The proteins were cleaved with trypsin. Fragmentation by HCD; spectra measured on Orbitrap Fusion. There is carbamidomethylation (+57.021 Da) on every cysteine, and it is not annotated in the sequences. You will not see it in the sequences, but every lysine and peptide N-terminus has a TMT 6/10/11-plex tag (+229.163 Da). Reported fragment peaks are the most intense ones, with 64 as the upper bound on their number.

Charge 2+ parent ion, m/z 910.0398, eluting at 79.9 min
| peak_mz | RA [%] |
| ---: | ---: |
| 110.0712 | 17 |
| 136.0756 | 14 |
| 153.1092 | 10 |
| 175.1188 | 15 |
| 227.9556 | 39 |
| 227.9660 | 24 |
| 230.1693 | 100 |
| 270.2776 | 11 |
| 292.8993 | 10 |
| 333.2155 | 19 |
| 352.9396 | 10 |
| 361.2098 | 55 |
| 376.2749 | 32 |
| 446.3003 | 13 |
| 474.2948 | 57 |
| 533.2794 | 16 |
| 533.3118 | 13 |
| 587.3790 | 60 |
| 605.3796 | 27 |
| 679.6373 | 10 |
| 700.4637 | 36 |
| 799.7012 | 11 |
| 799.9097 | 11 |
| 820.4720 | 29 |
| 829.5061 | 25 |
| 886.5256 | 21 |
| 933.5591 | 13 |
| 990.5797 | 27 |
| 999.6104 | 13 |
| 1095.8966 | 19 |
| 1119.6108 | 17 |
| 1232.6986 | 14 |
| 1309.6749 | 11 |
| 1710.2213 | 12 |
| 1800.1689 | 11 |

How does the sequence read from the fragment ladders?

The precursor m/z of 910.0398 at charge 2+ translates to a neutral mass of 1818.065 Da.

Take water plus a proton (19.018) as the start and read the y series from the C-terminus:
y1 376.2749: +357.2571 = K(+229.16)
y 605.3796: +229.1047 = tentatively Q + T, order unknown
y 820.4720: +215.0924 = tentatively N + T, or Q + S, order unknown
y 933.5591: +113.0871 = L/I
y 990.5797: +57.0206 = G
y 1119.6108: +129.0311 = E
y 1232.6986: +113.0878 = L/I
From the last y ion to the intact peptide (MH+): 586.37 = an unassigned stretch

Beginning at a proton (1.007), read the b ions from the N-terminus:
b1 361.2098: +360.2025 = M with the terminal +229.16
b2 474.2948: +113.0850 = L/I
b3 587.3790: +113.0842 = L/I
b4 700.4637: +113.0847 = L/I
b5 829.5061: +129.0424 = E
b6 886.5256: +57.0195 = G
b7 999.6104: +113.0848 = L/I

What the steps support is MLLLEGL<gap 215.0924><gap 229.1047>K; they leave the rest open. Each L may be isoleucine.

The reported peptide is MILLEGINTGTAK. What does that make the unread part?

215.0924 Da is NT, whose residues add up to 215.091.
229.1047 Da is GTA, whose residues add up to 229.106.
Its calculated mass is 1818.069 Da, and the precursor gives 1818.065.

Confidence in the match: near certain
Fragment annotation: 230.1693: cleaved tag; 333.2155: a1+; 361.2098: b1+; 376.2749: y1+; 446.3003: a2+; 474.2948: b2+; 587.3790: b3+; 605.3796: y4+; 700.4637: b4+; 820.4720: y6+; 829.5061: b5+; 886.5256: b6+; 933.5591: y7+; 990.5797: y8+; 999.6104: b7+; 1119.6108: y9+; 1232.6986: y10+